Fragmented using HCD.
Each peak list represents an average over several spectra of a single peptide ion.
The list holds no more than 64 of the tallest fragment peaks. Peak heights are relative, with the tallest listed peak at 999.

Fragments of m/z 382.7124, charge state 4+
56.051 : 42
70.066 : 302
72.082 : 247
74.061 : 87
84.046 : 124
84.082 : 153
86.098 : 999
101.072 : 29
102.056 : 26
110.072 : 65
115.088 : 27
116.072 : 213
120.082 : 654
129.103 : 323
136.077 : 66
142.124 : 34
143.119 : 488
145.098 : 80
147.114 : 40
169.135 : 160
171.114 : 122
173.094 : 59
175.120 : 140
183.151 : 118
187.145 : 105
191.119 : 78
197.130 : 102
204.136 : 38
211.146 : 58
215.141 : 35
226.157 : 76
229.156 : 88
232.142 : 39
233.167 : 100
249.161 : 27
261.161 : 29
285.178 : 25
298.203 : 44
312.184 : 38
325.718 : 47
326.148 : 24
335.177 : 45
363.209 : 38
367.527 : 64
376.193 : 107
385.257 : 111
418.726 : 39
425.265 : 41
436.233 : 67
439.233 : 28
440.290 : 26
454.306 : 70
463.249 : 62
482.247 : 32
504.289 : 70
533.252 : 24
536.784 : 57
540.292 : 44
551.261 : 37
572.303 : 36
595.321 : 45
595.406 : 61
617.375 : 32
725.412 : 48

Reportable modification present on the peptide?
None.

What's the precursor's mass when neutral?
Neutral mass: 1526.820 Da; formula: (m/z − 1.00728) × 4.

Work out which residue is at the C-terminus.
Arginine, written R.

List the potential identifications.
1. GLLTAFAEGKDIHR: 0.99

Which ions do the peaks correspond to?
74.061 -> immonium T, 84.046 -> immonium E-H2O, 84.082 -> immonium K-NH3, 86.098 -> immonium L/I, 102.056 -> immonium E, 110.072 -> immonium H, 120.082 -> immonium F, 143.119 -> a2, 145.098 -> int TA-CO, 171.114 -> b2, 173.094 -> int TA, 175.120 -> y1, 187.145 -> int LT-CO, 197.130 -> int LT-H2O, 215.141 -> int LT, 312.184 -> y2, 363.209 -> y6^2, 418.726 -> y7-H2O^2, 425.265 -> y3, 463.249 -> y8^2, 536.784 -> y9^2, 540.292 -> y4, 572.303 -> y10^2, 725.412 -> y6

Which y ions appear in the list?
y1, y2, y3, y4, y6, y8, y9 and y10.

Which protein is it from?
DNA polymerase I (polA, P00582), residues 722 to 735.